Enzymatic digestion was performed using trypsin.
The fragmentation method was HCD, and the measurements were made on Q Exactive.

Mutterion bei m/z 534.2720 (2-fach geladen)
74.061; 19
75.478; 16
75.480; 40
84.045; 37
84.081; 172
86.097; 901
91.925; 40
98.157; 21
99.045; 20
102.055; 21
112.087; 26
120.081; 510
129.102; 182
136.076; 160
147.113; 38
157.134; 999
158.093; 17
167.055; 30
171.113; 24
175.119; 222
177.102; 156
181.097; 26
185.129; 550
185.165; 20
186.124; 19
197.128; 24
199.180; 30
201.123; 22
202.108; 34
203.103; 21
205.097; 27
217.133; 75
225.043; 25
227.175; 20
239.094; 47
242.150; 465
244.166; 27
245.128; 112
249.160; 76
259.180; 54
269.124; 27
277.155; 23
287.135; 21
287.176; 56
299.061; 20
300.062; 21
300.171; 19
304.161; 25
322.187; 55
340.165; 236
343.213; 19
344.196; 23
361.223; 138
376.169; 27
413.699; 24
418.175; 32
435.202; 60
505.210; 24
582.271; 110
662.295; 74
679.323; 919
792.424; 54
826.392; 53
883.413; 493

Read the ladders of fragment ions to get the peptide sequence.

The uncharged mass of the precursor at m/z 534.2720 (2+) is 1066.529 Da.

y ladder, starting at 19.018 for water plus a proton, read from the C-terminus:
y1 175.119: +156.101 = R
y2 304.161: +129.042 = E
y3 435.202: +131.041 = M
y4 582.271: +147.069 = F
y5 679.323: +97.052 = P
y6 826.392: +147.069 = F
y7 883.413: +57.021 = G
Remainder from the last y ion to MH+: 184.12 = a gap that could be A + L/I

b ions in order from the N-terminus, measured from a proton (1.007):
b2 185.129: +184.122 = a gap that could be A + L/I
b3 242.150: +57.021 = G

Combined: {184.122}GFPFMER. These steps give only the mass of each gap.

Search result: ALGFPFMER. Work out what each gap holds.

The gap of 184.122 is AL, calculated 184.121.
Peptide mass: 1066.527 Da (calculated).

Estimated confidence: 0.99
Assignments: 84.045 = Imm-E-H2O, 86.097 = Imm-L/I, 102.055 = Imm-E, 112.087 = Imm-R-NH3, 120.081 = Imm-F, 157.134 = a2, 158.093 = y1-NH3, 171.113 = int LG, 175.119 = y1, 177.102 = int GF-CO, 185.129 = b2, 205.097 = int GF, 217.133 = int FP-CO, 242.150 = b3, 245.128 = int FP, 287.135 = y2-NH3, 304.161 = y2, 340.165 = y5++, 376.169 = int PFM, 413.699 = y6++, 418.175 = y3-NH3, 435.202 = y3, 505.210 = int PFME, 582.271 = y4, 662.295 = y5-NH3, 679.323 = y5, 826.392 = y6, 883.413 = y7